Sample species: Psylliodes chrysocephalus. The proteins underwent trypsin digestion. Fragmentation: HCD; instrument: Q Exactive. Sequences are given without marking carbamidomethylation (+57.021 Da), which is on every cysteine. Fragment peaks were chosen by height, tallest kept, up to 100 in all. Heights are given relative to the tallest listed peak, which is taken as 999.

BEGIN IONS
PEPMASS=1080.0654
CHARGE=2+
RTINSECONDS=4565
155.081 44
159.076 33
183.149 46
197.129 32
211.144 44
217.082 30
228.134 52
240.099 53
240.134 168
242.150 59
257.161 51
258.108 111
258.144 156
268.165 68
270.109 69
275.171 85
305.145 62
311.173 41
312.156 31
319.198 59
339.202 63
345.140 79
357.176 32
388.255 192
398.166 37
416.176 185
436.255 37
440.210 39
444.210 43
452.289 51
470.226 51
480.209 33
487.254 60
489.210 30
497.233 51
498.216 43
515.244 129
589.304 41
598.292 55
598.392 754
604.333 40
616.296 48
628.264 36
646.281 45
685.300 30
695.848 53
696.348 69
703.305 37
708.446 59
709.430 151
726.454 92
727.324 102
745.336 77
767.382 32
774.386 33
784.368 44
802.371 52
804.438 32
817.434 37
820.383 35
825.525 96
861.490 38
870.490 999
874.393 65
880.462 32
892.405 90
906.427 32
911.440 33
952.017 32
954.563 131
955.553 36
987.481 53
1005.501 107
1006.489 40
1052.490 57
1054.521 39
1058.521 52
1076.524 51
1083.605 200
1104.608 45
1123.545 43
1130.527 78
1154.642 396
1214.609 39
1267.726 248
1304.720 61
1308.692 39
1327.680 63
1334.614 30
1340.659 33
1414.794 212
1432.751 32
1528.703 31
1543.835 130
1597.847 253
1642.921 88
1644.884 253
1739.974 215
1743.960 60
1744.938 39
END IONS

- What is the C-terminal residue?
  Lysine, written K.

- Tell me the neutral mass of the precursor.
  2158.116 Da = 2 × (m/z − 1.00728).

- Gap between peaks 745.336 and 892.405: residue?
  The gap amounts to 147.069; the matching residue is phenylalanine (F) at residue mass 147.068.

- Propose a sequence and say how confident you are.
  ASEQVTEFLAEEVQPILQK (confident, 99%)

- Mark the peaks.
  * 275.171 = y_2
* 388.255 = y_3
* 598.392 = y_5
* 726.454 = y_6
* 825.525 = y_7
* 954.563 = y_8
* 1083.605 = y_9
* 1154.642 = y_10
* 1267.726 = y_11
* 1414.794 = y_12
* 1543.835 = y_13
* 1644.884 = y_14
* 1743.960 = y_15
* 159.076 = b_2
* 416.176 = b_4
* 515.244 = b_5
* 616.296 = b_6
* 745.336 = b_7
* 892.405 = b_8
* 1076.524 = b_10
* 1334.614 = b_12
* 257.161 = y_2-18
* 258.144 = y_2-17
* 709.430 = y_6-17
* 270.109 = b_3-18
* 398.166 = b_4-18
* 497.233 = b_5-18
* 498.216 = b_5-17
* 727.324 = b_7-18
* 874.393 = b_8-18
* 987.481 = b_9-18
* 1058.521 = b_10-18
* 487.254 = a_5
* 183.149 = internal PI-28
* 211.144 = internal PI
* 217.082 = internal SE
* 228.134 = internal QV
* 240.099 = internal EQ-18
* 242.150 = internal LQ
* 258.108 = internal EQ
* 339.202 = internal QPI
* 345.140 = internal SEQ
* 357.176 = internal EQV
* 444.210 = internal SEQV
* 452.289 = internal QPIL

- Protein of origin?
  Adenylosuccinate lyase (PSYICH_LOCUS4437, A0A9P0CN10), residues 453 to 471.

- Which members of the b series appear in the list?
  b2, b4, b5, b6, b7, b8, b10 and b12.

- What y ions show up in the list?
  y2, y3, y5, y6, y7, y8, y9, y10, y11, y12, y13, y14 and y15.